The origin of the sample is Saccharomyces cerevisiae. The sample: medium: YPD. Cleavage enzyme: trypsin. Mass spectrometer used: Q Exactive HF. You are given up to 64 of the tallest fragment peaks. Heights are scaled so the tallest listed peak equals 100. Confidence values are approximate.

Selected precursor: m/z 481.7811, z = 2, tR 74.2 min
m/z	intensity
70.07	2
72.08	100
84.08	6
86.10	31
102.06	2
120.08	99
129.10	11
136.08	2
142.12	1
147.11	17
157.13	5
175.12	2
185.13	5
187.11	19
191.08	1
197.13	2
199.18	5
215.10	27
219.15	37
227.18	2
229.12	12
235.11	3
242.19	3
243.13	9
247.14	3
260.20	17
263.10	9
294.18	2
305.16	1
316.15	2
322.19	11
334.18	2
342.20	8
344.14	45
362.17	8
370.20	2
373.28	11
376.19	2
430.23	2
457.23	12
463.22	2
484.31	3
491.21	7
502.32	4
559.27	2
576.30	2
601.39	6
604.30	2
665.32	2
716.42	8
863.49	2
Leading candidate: VFDVELLK
ID confidence: 0.99
PTMs: none
Theoretical neutral mass: 961.5484 Da
Mass error: -0.8 ppm
Intensity explained: 91%
Bond coverage: 7 of 7
Source protein: FK506-binding protein 1 (FPR1, P20081)
Species: Saccharomyces cerevisiae
Measured neutral mass: 961.548 Da
Cleavage: one end was not made by the enzyme
Matched peaks: {"imm(V)": 72.08, "imm(K-17)": 84.08, "imm(L/I)": 86.10, "imm(E)": 102.06, "imm(F)": 120.08, "y1-18": 129.10, "y1": 147.11, "DV-28 internal": 187.11, "LL-28 internal": 199.18, "DV internal": 215.10, "a2": 219.15, "LL internal": 227.18, "VE internal": 229.12, "FD-28 internal": 235.11, "y2-18": 242.19, "EL internal": 243.13, "b2": 247.14, "y2": 260.20, "FD internal": 263.10, "a3": 334.18, "VEL internal": 342.20, "DVE internal": 344.14, "b3": 362.17, "y3": 373.28, "DVEL internal": 457.23, "y4-18": 484.31, "FDVE internal": 491.21, "y4": 502.32, "y5": 601.39, "y6": 716.42, "y7": 863.49}